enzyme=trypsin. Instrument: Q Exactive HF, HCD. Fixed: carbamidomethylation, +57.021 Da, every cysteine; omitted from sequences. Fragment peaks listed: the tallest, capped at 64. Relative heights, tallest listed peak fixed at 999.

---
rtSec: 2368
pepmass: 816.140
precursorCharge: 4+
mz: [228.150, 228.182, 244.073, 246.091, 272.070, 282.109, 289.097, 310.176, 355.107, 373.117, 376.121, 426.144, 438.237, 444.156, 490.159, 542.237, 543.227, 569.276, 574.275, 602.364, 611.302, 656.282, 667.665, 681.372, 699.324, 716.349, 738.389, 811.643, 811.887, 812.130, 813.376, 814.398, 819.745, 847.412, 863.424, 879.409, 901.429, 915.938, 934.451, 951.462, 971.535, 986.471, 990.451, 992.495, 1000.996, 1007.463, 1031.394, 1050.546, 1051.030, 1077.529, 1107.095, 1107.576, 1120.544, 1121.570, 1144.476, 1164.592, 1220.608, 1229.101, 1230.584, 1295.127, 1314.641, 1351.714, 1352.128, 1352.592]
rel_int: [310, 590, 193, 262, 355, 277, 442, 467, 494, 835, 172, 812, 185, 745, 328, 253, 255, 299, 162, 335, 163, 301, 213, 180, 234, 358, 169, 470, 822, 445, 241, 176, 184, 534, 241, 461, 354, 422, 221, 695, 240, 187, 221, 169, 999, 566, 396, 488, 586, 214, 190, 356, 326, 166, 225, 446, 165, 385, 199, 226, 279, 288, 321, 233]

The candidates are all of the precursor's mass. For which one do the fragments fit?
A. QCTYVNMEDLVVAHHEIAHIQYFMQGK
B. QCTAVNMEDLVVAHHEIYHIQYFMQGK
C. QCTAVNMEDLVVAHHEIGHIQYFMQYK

C = QCTAVNMEDLVVAHHEIGHIQYFMQYK.

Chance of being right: 99%
Assignments: y2 310.176, y3 438.237, y4 569.276, y5 716.349, y6 879.409, y7 1007.463, y8 1120.544, y10 1314.641, y13^2 847.412, y14^2 915.938, y15^2 951.462, y16^2 1000.996, y16^3 667.665, y17^2 1050.546, y18^3 738.389, y19^2 1164.592, y20^2 1229.101, y20^3 819.745, y21^3 863.424, y22^3 901.429, y23^3 934.451, b2 289.097, y5-17 699.324, y7-17 990.451, y16-17^2 992.495, y20-17^2 1220.608, b2-17 272.070, b3-17 373.117, b4-17 444.156, b5-18 542.237, b5-17 543.227, b6-18 656.282, b9-18 1031.394, b10-18 1144.476, precursor-18^4 811.643, precursor-17^4 811.887, NM internal 246.091, MED internal 376.121, NMED internal 490.159